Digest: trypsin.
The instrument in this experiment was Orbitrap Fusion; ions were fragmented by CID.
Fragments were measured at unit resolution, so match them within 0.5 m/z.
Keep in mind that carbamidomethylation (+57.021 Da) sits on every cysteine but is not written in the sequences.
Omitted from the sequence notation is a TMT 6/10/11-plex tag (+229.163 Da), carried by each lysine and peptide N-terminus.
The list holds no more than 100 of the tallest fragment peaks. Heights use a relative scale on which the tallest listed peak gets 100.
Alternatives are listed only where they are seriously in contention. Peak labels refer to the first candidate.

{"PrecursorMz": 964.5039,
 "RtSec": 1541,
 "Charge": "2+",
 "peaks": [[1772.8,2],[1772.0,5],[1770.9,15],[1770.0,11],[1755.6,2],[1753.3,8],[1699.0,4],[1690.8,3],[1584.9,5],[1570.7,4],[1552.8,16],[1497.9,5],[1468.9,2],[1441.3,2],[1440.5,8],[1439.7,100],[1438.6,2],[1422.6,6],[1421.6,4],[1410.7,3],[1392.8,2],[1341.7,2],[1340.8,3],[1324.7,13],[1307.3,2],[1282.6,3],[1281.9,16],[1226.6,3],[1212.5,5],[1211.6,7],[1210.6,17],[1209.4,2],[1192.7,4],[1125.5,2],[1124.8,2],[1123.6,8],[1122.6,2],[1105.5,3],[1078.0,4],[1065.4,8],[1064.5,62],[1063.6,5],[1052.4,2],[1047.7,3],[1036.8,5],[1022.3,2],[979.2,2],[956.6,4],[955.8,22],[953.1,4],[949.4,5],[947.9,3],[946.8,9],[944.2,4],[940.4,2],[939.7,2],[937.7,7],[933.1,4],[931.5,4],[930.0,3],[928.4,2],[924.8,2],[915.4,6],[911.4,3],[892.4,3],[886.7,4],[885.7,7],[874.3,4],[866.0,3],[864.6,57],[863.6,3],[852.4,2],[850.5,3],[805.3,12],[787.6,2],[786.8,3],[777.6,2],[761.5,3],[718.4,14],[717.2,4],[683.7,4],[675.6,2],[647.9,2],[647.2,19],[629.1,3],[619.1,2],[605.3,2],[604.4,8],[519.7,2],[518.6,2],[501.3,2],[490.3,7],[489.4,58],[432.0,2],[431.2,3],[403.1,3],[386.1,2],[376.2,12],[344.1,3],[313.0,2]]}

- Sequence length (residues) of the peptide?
  14 residues.

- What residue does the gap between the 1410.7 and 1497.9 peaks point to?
  The distance between the peaks is 87.2, which fits the residue mass of serine (S), 87.0.

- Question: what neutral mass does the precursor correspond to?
  1926.993 Da, calculated as (m/z − 1.00728) × 2.

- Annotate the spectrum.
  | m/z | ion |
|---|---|
| 376.2 | y1 |
| 489.4 | y2 |
| 604.4 | y3 |
| 864.6 | y5 |
| 1123.6 | y8 |
| 1210.6 | y9 |
| 1281.9 | y10 |
| 1410.7 | y11 |
| 1497.9 | y12 |
| 1584.9 | y13 |
| 344.1 | b1 |
| 431.2 | b2 |
| 647.2 | b4 |
| 718.4 | b5 |
| 805.3 | b6 |
| 892.4 | b7 |
| 949.4 | b8 |
| 1064.5 | b9 |
| 1211.6 | b10 |
| 1324.7 | b11 |
| 1439.7 | b12 |
| 1552.8 | b13 |
| 1192.7 | y9-H2O |
| 1392.8 | y11-H2O |
| 501.3 | b3-NH3 |
| 931.5 | b8-H2O |
| 1421.6 | b12-H2O |
| 1422.6 | b12-NH3 |
| 955.8 | precursor-H2O^2+ |
| 605.3 | y3 13C |
| 1065.4 | b9 13C |
| 1124.8 | y8 13C |
| 1212.5 | b10 13C |
| 1440.5 | b12 13C |

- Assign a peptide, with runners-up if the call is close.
  NSSEASSGDFLDLK (confident)

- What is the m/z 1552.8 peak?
  The peak at m/z 1552.8 is b13: the first 13 residues (NSSEASSGDFLDL), charge 1+.

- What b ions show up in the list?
  b1, b2, b4, b5, b6, b7, b8, b9, b10, b11, b12 and b13.